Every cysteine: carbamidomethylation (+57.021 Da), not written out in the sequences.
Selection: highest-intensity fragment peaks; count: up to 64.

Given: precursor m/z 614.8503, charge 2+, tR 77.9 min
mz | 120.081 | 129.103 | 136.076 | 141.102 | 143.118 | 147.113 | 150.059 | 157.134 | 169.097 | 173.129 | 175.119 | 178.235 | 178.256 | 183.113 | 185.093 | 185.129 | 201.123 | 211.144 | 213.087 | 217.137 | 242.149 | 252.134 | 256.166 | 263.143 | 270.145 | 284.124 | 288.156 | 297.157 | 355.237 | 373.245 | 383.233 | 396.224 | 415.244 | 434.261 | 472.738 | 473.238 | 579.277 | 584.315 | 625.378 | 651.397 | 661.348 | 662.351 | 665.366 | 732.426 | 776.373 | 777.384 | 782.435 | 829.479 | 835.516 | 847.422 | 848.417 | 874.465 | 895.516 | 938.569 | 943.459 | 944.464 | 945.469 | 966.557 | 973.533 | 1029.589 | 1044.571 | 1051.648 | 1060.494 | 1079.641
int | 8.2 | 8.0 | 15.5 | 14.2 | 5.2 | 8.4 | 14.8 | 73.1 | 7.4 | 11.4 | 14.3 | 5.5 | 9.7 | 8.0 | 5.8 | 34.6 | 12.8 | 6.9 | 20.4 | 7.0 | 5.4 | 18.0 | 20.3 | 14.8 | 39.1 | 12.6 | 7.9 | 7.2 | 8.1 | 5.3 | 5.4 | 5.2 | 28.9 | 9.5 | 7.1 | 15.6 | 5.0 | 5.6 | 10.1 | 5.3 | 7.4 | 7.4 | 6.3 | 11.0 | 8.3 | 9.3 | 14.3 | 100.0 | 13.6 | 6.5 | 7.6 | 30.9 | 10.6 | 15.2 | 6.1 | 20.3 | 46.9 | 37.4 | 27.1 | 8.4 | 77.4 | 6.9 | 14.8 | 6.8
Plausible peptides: {"AIAVNRPLMLM": "99%"}
Modified residues: none; Theoretical neutral mass: 1227.6832 Da; Precursor error: +2.3 ppm; Cleavages seen: 7 of 10; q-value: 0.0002; Precursor neutral mass: 1227.686 Da; Peptide ends: one end was not made by the enzyme; Residues whose order the peaks leave open: A1-I2, N5-R6, P7-L8
Peak identities:
1044.571  y9
157.134  a2
966.557  b9
185.129  b2
874.465  y7
973.533  y8
256.166  b3
150.059  y1
263.143  y2
835.516  b8
625.378  b6
355.237  b4
1051.648  a10
1079.641  b10

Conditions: Sample: Moorella thermoacetica ATCC 39073. The sample: strain: ATCC 39073. Proteins were proteolysed with trypsin. Precursors were fragmented using HCD; instrument: Orbitrap Fusion Lumos.